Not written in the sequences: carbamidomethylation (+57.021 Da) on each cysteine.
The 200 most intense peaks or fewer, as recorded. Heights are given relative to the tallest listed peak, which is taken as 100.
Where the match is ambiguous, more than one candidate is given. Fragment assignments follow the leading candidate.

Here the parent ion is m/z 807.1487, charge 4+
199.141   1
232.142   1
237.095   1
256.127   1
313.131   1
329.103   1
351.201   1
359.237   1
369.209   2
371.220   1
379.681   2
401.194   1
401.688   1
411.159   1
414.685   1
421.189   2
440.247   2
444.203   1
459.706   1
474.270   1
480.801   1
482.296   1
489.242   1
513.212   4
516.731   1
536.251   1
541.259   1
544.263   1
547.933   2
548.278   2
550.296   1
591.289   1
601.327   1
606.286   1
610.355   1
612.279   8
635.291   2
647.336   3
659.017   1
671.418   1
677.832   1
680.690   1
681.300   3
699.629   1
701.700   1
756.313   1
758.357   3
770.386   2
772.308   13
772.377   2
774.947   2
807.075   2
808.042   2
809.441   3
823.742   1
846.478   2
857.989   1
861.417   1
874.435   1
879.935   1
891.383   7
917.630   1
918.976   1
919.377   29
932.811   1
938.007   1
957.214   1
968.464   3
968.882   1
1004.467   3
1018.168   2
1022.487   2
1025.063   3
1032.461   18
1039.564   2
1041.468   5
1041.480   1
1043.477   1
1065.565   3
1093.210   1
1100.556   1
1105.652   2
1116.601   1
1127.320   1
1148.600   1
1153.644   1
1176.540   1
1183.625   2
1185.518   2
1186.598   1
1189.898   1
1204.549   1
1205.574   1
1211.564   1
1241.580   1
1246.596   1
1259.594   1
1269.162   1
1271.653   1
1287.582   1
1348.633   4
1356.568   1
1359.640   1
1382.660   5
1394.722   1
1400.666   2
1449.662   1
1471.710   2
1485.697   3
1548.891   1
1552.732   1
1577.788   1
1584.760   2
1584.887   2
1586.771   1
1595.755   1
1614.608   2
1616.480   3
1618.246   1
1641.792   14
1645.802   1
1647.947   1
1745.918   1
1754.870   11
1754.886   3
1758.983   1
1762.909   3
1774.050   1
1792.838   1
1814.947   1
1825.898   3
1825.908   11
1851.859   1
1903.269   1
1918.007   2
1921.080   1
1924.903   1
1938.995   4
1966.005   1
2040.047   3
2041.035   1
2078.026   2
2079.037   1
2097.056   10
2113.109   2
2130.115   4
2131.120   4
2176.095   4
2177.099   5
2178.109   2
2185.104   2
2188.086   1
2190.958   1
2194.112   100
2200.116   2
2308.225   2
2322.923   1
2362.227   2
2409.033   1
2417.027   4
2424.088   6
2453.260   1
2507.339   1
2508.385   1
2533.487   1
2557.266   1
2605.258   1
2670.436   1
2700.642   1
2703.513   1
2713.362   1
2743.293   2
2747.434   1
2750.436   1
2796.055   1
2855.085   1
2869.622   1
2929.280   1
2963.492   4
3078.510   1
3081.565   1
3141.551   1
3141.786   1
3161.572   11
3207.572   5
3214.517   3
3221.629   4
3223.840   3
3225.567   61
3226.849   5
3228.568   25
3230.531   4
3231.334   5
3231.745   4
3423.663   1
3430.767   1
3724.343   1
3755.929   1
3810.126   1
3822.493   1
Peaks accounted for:
2194.112 y21
3225.567 precursor
919.377 b7
1032.461 b8
1641.792 b15
772.308 b6
1825.908 y17
1754.870 y16
2097.056 y20
612.279 b5
891.383 a7
2177.099 y21-18 isotope
1382.660 b12-18
1938.995 y18
2131.120 y21-64 isotope
2130.115 y21-64
2963.492 y27
513.212 b4
2176.095 y21-18
1348.633 y12
2040.047 y19
1004.467 a8
968.464 b8-64
758.357 y6
1485.697 y13
1471.710 b13
440.247 int(PGTLA)
2178.109 y21-18 2nd isotope
369.209 int(LPGT)
770.386 y28^4+
2185.104 b20
635.291 b11-18^2+
1400.666 b12
548.278 b5-64
421.189 int(CFL)
379.681 y6^2+
547.933 y15^3+
1041.480 y9
1287.582 b11
1577.788 y15-64
2041.035 y19 isotope
359.237 y3
606.286 y11^2+
2605.258 b24
680.690 y19^3+
1259.594 a11
474.270 y4
256.127 int(PGT)
3078.510 y28
2713.362 y25
516.731 b8^2+
ID: M[Oxidation]DHLVCFLPGTLALGVHHGLPADHM[Oxidation]DLAR, near certain
Molecular formula: C141H221N41O40S3
Precursor mass error: -0.8 ppm
Matched intensity: 60%
Backbone bonds with an ion: 22 of 28
Neutral mass: 3224.566 Da

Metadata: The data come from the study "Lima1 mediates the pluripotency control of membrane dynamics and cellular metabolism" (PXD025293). Sample origin: Mus musculus. Conditions of this sample: treatment: proximity-dependent biotinylation of Lima1 interactors; extract: anti-biotin antibody enrichment of biotinylated peptides. Peptides were generated by digestion with trypsin. Spectra from timsTOF Pro. Peaks come from MaxQuant's processed lists, in which most multiply charged fragments are given as 1+.